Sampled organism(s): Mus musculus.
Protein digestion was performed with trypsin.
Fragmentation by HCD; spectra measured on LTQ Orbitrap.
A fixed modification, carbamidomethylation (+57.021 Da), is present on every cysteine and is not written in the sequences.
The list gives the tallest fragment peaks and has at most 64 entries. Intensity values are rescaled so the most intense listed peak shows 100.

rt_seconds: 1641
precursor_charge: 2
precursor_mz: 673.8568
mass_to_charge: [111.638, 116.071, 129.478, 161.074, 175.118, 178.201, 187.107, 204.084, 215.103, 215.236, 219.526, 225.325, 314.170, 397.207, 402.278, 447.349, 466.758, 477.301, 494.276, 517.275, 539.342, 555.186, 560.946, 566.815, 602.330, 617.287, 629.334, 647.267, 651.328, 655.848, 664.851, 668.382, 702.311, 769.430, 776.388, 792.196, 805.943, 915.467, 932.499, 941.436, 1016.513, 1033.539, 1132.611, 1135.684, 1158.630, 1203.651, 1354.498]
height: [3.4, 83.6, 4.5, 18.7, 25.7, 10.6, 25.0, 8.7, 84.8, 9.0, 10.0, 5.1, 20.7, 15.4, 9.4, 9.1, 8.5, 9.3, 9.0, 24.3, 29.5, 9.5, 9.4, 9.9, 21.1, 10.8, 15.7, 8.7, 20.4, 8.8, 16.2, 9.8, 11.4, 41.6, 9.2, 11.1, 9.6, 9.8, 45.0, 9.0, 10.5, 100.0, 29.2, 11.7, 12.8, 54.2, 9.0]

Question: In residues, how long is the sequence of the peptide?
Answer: The peptide has 11 residues.

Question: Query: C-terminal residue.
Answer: Arginine, i.e. R.

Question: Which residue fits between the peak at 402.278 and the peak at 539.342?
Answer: The step is 137.064; histidine (H) has residue mass 137.059 and matches it.

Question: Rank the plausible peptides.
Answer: [Dimethyl]-DAVTYTEHAK[Dimethyl]R (highly likely)

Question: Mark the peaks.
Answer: a1 (116.071) | y1 (175.118) | a2 (187.107) | b2 (215.103) | b3 (314.170) | b4-H2O (397.207) | y3 (402.278) | y7^2+ (466.758) | y8^2+ (517.275) | y4 (539.342) | y9^2+ (566.815) | y10^2+ (602.330) | precursor-H2O^2+ (664.851) | y5 (668.382) | y6 (769.430) | y7-NH3 (915.467) | y7 (932.499) | y8-NH3 (1016.513) | y8 (1033.539) | y9 (1132.611) | y10 (1203.651)

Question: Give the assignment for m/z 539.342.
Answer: It is y4 at m/z 539.342: the last 4 residues (HAKR), charge 1+.